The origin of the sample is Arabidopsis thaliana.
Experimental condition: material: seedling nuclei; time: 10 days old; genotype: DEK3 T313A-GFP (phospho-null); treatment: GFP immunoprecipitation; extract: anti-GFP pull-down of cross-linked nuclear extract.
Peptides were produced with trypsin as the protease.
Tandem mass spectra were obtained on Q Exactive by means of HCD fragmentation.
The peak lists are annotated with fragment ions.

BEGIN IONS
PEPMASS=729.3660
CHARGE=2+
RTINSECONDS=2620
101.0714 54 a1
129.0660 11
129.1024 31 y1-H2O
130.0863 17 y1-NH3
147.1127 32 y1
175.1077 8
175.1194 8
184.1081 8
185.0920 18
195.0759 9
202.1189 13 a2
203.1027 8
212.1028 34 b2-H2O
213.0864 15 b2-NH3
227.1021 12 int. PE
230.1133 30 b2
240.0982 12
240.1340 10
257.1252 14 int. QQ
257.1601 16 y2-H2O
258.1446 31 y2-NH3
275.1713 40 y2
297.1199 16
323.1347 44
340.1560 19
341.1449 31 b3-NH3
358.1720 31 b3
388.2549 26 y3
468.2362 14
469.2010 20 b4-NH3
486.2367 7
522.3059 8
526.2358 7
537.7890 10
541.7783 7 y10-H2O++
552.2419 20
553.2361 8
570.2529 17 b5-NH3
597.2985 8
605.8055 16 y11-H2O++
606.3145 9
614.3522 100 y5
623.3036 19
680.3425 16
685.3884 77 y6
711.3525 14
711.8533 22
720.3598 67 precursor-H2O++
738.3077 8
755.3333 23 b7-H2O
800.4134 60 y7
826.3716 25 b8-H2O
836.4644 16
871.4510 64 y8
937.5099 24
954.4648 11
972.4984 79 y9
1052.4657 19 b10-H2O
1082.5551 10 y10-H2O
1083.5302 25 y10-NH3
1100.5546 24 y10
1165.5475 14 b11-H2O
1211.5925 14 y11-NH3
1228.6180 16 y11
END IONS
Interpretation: QTQQTADAPEIQK (confidence 99%)
Modified residues: none
Molecular formula: C60H100N18O24
Calculated mass: 1456.7158 Da
Precursor mass error: +1.1 ppm
Share of listed intensity explained: 74%
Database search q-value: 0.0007
Precursor neutral mass: 1456.717 Da